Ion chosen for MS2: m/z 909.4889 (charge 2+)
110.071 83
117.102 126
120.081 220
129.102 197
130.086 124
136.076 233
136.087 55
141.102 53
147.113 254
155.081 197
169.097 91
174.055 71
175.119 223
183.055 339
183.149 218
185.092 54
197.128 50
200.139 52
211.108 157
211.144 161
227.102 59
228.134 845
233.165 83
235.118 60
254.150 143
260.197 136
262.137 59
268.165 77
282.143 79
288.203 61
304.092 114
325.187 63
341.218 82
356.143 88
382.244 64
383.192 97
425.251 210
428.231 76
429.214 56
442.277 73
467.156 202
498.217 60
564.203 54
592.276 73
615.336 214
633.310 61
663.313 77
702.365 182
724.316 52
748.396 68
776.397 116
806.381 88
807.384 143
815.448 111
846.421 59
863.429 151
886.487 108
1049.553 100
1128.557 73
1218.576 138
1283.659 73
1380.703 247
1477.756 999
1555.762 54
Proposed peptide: VQLPPSFYALSPEEIK
Confidence in the match: 99%
Other candidates: -
Modifications: none
Molecular formula: C86H132N18O25
Theoretical neutral mass: 1816.9611 Da
Matched intensity: 58%
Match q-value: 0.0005
Residues the ladder does not order: V1-Q2, S6-F7, P12-E14
Marked peaks:
110.071 83 ?
117.102 126 ?
120.081 220 F immonium
129.102 197 y1-H2O
130.086 124 y1-NH3
136.076 233 Y immonium
136.087 55 ?
141.102 53 ?
147.113 254 y1
155.081 197 ?
169.097 91 ?
174.055 71 ?
175.119 223 ?
183.055 339 ?
183.149 218 LP-CO internal
185.092 54 PS internal
197.128 50 ?
200.139 52 a2
211.108 157 b2-NH3
211.144 161 LP internal
227.102 59 PE internal
228.134 845 b2
233.165 83 ?
235.118 60 ?
254.150 143 ?
260.197 136 y2
262.137 59 ?
268.165 77 ?
282.143 79 PPS internal
288.203 61 ?
304.092 114 ?
325.187 63 ?
341.218 82 b3
356.143 88 PEE internal
382.244 64 ?
383.192 97 ?
425.251 210 ?
428.231 76 ?
429.214 56 PPSF internal
442.277 73 ?
467.156 202 ?
498.217 60 ?
564.203 54 ?
592.276 73 PPSFY internal
615.336 214 y5
633.310 61 ?
663.313 77 PPSFYA internal
702.365 182 y6
724.316 52 ?
748.396 68 ?
776.397 116 ?
806.381 88 ?
807.384 143 ?
815.448 111 y7
846.421 59 ?
863.429 151 ?
886.487 108 y8
1049.553 100 y9
1128.557 73 ?
1218.576 138 ?
1283.659 73 y11
1380.703 247 y12
1477.756 999 y13
1555.762 54 ?

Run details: The study covers Spodoptera frugiperda and Trichoplusia ni. Experimental condition: strain: Sf21; material: cells; extract: tryptic peptides, high pH reversed-phase prefractionated; method: MaxQuant Andromeda peak list, HCD FTMS. Digest: trypsin. Multiply charged fragments may be listed at their singly charged m/z, since the data were charge-deconvoluted.